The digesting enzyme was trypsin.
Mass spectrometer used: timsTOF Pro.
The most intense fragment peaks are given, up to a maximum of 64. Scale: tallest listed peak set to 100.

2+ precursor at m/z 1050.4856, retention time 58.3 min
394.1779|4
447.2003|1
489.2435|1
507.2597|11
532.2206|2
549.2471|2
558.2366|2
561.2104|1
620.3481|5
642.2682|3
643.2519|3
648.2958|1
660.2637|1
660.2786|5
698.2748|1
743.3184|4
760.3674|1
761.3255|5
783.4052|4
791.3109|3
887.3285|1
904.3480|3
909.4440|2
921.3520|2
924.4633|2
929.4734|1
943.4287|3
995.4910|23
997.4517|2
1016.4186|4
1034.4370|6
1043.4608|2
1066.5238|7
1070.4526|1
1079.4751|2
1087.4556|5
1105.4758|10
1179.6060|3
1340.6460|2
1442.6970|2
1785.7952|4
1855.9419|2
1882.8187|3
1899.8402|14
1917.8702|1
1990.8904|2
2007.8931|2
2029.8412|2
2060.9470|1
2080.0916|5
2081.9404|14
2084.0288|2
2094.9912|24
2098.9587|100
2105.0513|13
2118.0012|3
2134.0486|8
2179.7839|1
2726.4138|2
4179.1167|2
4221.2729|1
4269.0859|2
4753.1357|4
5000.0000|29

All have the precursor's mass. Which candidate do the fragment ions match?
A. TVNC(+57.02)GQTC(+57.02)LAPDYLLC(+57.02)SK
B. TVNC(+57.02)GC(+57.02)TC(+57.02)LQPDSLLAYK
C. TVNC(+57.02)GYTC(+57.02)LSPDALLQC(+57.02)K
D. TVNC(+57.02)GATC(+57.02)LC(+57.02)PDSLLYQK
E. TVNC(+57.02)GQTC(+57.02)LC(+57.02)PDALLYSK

TVNC(+57.02)GQTC(+57.02)LAPDYLLC(+57.02)SK, listed as A.

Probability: 99%
Fragment matches: 995.4910: y8; 1899.8402: y16; 507.2597: y4; 1105.4758: b10; 1066.5238: y9; 1034.4370: b9; 660.2786: b6; 1087.4556: b10-H2O; 761.3255: b7; 620.3481: y5; 783.4052: y6; 743.3184: b7-H2O; 394.1779: y3; 1785.7952: y15; 1016.4186: b9-H2O; 643.2519: b6-NH3; 1882.8187: y16-NH3; 642.2682: b6-H2O; 1179.6060: y10; 921.3520: b8; 532.2206: b5; 489.2435: y4-H2O